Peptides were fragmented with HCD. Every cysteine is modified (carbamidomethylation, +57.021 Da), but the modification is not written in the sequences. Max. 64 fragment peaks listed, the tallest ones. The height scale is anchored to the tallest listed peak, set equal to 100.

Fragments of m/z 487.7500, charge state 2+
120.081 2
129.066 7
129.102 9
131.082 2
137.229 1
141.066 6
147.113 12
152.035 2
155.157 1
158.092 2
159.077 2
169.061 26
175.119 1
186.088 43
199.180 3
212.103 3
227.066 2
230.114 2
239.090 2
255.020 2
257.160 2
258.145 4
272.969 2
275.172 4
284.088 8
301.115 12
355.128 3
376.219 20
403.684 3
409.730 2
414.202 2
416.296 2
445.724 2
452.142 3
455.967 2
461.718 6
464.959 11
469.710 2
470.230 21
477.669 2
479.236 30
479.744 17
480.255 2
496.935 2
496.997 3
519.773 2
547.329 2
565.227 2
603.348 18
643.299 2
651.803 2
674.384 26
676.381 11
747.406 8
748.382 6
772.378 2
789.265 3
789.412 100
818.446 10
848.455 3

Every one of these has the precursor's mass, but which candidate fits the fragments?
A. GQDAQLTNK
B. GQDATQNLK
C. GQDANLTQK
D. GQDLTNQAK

C, namely GQDANLTQK. Matched b and y fragment ions: 6 for A, 6 for B, 8 for C and 6 for D.

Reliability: confident
Ions assigned: 129.10: y1-H2O; 147.11: y1; 158.09: a2; 169.06: b2-NH3; 186.09: b2; 212.10: internal TQ-H2O; 230.11: internal TQ; 257.16: y2-H2O; 258.15: y2-NH3; 275.17: y2; 284.09: b3-NH3; 301.12: b3; 355.13: b4-NH3; 376.22: y3; 414.20: internal DANL; 479.24: parent-NH3^2; 603.35: y5; 674.38: y6; 772.38: y7-NH3; 789.41: y7